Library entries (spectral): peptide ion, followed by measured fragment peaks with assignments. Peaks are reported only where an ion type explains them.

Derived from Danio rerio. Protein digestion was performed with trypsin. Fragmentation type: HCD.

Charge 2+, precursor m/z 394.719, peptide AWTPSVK
[717.3953, 95] "y6",[699.3822, 60] "y6-18",[531.3148, 999] "y5",[513.3042, 284] "y5-18",[430.2669, 777] "y4",[412.2564, 96] "y4-18",[385.2090, 92] "int(TPSV)",[359.1717, 25] "b3",[333.2139, 219] "y3",[315.2035, 73] "y3-18"
[286.1401, 103] "int(TPS)",[284.1609, 78] "int(PSV)",[268.1297, 154] "int(TPS-18)",[266.1500, 98] "int(PSV-18)",[258.1243, 502] "b2",[257.1558, 209] "y5-18(2+)",[246.1817, 225] "y2",[230.1293, 753] "a2",[228.1713, 24] "y2-18",[215.6373, 54] "y4(2+)"
[159.0920, 202] "imm. W",[147.1131, 436] "y1",[130.0865, 191] "y1-17",[129.1026, 384] "y1-18",[84.0810, 248] "imm. K-17"
Posterior probability: 0.99